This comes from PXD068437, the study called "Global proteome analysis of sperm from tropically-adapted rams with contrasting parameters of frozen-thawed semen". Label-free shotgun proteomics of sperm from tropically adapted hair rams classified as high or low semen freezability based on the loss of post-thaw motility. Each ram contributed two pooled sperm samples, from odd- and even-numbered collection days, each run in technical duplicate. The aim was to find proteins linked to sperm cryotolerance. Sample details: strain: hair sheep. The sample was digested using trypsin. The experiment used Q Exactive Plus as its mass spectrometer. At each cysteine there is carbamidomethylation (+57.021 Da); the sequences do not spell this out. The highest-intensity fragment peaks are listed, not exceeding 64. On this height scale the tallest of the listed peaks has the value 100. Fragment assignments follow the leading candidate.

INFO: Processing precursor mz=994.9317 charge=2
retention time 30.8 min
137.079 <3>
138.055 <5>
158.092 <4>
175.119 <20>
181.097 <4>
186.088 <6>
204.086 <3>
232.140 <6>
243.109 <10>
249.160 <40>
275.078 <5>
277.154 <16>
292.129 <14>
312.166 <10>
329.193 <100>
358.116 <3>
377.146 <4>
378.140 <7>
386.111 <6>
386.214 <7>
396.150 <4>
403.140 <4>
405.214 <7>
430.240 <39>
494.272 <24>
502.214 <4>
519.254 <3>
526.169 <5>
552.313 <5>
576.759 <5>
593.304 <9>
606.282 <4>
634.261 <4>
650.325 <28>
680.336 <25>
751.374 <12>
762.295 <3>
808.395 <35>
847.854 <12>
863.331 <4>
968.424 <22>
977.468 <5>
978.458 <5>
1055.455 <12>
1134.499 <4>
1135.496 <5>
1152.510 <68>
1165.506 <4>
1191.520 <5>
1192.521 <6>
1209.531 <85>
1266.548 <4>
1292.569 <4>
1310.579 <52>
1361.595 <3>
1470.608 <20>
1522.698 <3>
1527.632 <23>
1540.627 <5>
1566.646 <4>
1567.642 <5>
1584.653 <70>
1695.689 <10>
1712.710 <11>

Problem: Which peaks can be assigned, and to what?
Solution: y3 = 329.193 | y12 = 1209.531 | y16 = 1584.653 | y11 = 1152.510 | y13 = 1310.579 | a2 = 249.160 | y4 = 430.240 | y8 = 808.395 | y6 = 650.325 | y15 = 1527.632 | y9 = 968.424 | y14 = 1470.608 | y1 = 175.119 | b2 = 277.154 | YQ internal = 292.129 | y10 = 1055.455 | y17-H2O²⁺ = 847.854 | y7 = 751.374 | y17 = 1712.710 | y17-NH3 = 1695.689 | QGG internal = 243.109 | y3-NH3 = 312.166 | y5 = 593.304 | b3 = 405.214 | y2 = 232.140 | y12-H2O M+1 = 1192.521 | QG internal = 186.088 | y12-H2O = 1191.520 | y16-H2O M+1 = 1567.642 | y11²⁺ = 576.759 | GGC internal = 275.078 | y11-H2O M+1 = 1135.496 | y11-H2O = 1134.499 | y13-H2O = 1292.569 | y16-H2O = 1566.646 | y1-NH3 = 158.092 | QGGC internal = 403.140 | b5 = 519.254

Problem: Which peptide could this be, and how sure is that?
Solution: LYQGGCTGPSCGTGYTPGR
Assignment confidence: 0.99

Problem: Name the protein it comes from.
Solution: Heat shock protein family A (Hsp70) member 1 like (HSPA1L, A0AC11ANN5), residues 612 to 630.

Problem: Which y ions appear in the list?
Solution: y1, y2, y3, y4, y5, y6, y7, y8, y9, y10, y11, y12, y13, y14, y15, y16 and y17.

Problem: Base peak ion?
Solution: The peak at m/z 329.193 is y3: the last 3 residues (PGR), charge 1+.

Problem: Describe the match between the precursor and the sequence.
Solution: Calculated m/z: 994.9331; error: -1.4 ppm.